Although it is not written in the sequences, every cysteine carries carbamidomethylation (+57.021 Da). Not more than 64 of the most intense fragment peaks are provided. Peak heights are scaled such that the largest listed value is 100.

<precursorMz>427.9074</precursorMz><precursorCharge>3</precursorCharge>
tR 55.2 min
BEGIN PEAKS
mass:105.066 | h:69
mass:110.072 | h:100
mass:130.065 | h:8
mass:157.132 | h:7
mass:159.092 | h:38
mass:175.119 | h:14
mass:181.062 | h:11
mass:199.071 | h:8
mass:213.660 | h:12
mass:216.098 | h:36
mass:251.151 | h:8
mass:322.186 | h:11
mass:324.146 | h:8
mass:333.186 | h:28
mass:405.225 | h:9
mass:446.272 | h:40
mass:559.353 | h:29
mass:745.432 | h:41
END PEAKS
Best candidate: SQALHWLIGTR
ID confidence: 99%
Next best: none
Calculated monoisotopic mass: 1280.6990 Da | Backbone bonds with an ion: 6 of 10 | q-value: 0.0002 | Neutral mass: 1280.700 Da
Peak assignments:
BEGIN PEAKS
mass:105.066 | h:69 | label:none
mass:110.072 | h:100 | label:H immonium
mass:130.065 | h:8 | label:none
mass:157.132 | h:7 | label:none
mass:159.092 | h:38 | label:W immonium
mass:175.119 | h:14 | label:y1
mass:181.062 | h:11 | label:none
mass:199.071 | h:8 | label:b2-NH3
mass:213.660 | h:12 | label:none
mass:216.098 | h:36 | label:b2
mass:251.151 | h:8 | label:int. LH
mass:322.186 | h:11 | label:int. ALH
mass:324.146 | h:8 | label:int. HW
mass:333.186 | h:28 | label:y3
mass:405.225 | h:9 | label:none
mass:446.272 | h:40 | label:y4
mass:559.353 | h:29 | label:y5
mass:745.432 | h:41 | label:y6
END PEAKS

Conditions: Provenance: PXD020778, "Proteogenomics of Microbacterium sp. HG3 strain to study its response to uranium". Organism of origin: Microbacterium sp. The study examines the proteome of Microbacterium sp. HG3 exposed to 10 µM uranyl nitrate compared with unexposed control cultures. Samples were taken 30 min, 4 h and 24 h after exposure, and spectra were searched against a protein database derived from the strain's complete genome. Sample conditions: strain: HG3. The digest was prepared with trypsin. Mass spectrometer: Q Exactive HF.